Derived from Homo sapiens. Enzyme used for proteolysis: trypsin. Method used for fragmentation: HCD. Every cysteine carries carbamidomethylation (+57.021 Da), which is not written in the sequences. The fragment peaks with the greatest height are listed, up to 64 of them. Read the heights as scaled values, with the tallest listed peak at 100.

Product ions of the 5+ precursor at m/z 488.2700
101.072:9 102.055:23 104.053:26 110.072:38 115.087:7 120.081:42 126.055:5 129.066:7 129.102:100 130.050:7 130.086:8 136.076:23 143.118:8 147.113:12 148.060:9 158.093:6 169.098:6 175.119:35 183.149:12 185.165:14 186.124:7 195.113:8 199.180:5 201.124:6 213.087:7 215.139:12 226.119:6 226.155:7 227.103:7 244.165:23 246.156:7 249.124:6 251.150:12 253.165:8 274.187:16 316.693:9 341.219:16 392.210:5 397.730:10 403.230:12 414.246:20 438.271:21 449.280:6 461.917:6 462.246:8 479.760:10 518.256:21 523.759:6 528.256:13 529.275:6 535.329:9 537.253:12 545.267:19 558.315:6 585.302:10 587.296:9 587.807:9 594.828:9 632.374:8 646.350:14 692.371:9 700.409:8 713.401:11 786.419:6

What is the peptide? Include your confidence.
LREEGKVIEPLKDFHKDEVR
Estimated confidence: 0.99
Next best: none in contention

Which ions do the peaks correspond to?
y1 (175.119) | y2 (274.187) | y3 (403.230) | y4 (518.256) | y5 (646.350) | y6²⁺ (392.210) | y9²⁺ (587.296) | y11²⁺ (692.371) | y11³⁺ (461.917) | b5 (585.302) | b6 (713.401) | y1-NH3 (158.093) | b2-NH3 (253.165) | b7-H2O²⁺ (397.730) | internal KDFH (528.256) | Imm-E (102.055) | Imm-H (110.072) | Imm-F (120.081)

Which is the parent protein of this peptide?
GMP synthase [glutamine-hydrolyzing] (GMPS, P49915), residues 401 to 420.

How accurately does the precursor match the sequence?
Calculated m/z 488.2698 implies an error of +0.5 ppm.

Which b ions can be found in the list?
b5 and b6.

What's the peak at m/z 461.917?
The peak at m/z 461.917 is y11³⁺: the last 11 residues (PLKDFHKDEVR), charge 3+.